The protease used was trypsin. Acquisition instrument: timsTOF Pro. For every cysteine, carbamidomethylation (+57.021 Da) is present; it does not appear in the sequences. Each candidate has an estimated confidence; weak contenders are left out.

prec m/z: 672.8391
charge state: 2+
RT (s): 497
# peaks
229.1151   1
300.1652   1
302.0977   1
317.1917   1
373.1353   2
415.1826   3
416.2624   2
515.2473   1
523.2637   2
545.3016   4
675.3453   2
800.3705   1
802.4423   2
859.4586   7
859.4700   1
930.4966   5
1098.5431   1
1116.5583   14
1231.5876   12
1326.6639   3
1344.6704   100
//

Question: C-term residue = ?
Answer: Arginine, symbol R.

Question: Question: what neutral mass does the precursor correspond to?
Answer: 1343.664 Da [(m/z − 1.00728) × 2].

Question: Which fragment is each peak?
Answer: y3 +AAR (317.1917); y4 +V (416.2624); y5 +E (545.3016); y7 +KE (802.4423); y8 +G (859.4586); y9 +A (930.4966); y10^2+ +D (523.2637); y11 +A (1116.5583); y12 +D (1231.5876); b2 +ID (229.1151); b4 +AD (415.1826); b8 (800.3705); y3-NH3 (300.1652); y11-H2O (1098.5431); prec (1344.6704); int(DAD) (302.0977); int(DADA) (373.1353)

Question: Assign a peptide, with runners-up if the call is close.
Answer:
1. IDADAGKEEVAAR (confident, 99%)

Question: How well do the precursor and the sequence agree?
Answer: m/z calculated: 672.8413. Resulting error: -3.3 ppm.

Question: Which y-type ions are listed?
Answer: y3, y4, y5, y7, y8, y9, y10, y11 and y12.

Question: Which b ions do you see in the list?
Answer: b2, b4 and b8.